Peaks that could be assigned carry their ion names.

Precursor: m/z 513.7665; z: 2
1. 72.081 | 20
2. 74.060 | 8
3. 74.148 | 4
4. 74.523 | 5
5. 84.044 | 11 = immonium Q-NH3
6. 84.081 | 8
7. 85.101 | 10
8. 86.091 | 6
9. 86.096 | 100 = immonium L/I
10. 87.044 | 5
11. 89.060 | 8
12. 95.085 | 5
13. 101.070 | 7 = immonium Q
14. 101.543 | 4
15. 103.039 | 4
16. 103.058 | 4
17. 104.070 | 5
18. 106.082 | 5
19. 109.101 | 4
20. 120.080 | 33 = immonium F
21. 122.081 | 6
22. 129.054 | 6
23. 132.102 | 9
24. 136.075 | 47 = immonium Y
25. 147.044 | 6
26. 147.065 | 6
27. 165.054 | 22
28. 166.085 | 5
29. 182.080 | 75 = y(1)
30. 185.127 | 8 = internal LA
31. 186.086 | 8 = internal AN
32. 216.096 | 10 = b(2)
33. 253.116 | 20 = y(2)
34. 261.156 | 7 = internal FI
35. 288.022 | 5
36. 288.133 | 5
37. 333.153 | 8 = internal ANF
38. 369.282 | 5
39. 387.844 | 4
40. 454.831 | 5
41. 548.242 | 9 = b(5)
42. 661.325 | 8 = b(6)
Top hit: SQANFILAY
How sure: 99%
Runners-up: n/a
Elemental formula: C48H71N11O14 | Calculated mass: 1025.5182 Da | Precursor error: +0.2 ppm | Cleavages seen: 5 of 8 | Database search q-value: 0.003 | Source protein: F-box/WD repeat-containing protein 4 (FBXW4, P57775) | Position in protein: 134-142 | Species: Homo sapiens | Neutral mass: 1025.518 Da | Stretches of unproven order: S1-Q2, A3-F5

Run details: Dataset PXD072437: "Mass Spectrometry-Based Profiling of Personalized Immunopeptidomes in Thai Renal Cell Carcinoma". Origin (species): Homo sapiens. Experimental condition: material: kidney tumour tissue; clinical group: renal cell carcinoma; extract: HLA class I immunopeptides (W6/32 immunoprecipitation); fraction: 5. The peptides went into the measurement without being digested by a protease. Instrument | Q Exactive HF.